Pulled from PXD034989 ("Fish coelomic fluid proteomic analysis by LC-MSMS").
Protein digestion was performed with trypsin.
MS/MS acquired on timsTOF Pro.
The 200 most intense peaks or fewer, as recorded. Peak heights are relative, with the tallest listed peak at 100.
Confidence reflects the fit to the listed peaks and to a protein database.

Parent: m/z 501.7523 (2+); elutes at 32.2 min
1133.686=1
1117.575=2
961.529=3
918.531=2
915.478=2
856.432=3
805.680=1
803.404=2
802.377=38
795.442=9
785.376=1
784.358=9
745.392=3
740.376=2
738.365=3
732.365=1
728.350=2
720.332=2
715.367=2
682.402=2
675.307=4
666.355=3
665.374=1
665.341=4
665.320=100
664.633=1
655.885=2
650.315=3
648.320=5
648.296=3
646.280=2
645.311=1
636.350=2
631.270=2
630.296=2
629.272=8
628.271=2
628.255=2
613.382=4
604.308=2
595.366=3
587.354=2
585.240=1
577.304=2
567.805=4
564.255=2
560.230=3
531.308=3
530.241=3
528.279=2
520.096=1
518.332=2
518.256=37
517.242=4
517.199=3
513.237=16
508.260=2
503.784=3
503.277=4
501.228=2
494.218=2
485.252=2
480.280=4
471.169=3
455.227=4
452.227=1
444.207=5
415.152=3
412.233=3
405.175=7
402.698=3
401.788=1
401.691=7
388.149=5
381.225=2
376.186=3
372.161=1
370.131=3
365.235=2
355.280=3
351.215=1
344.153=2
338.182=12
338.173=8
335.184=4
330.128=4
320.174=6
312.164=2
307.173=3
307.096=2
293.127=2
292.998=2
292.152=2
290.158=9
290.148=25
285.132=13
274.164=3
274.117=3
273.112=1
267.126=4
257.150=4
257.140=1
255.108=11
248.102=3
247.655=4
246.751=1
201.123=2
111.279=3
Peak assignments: 290.148 y2 +DR | 405.175 y3 +D | 518.256 y4 +L | 665.320 y5 +F | 802.377 y6 +H | 401.691 y6++ | 915.478 y7 +L | 201.123 b2 +SL | 338.182 b3 +H | 485.252 b4 +F | 388.149 y3-NH3 | 648.296 y5-NH3 | 784.358 y6-H2O | 320.174 b3-H2O | 376.186 internal-FLD
ID: SLHFLDDR
Est. probability: 99%
Modified residues: none; Theoretical neutral mass: 1001.4930 Da; Intensity explained: 47%; Measured neutral mass: 1001.490 Da; Order taken from the database: D7-R8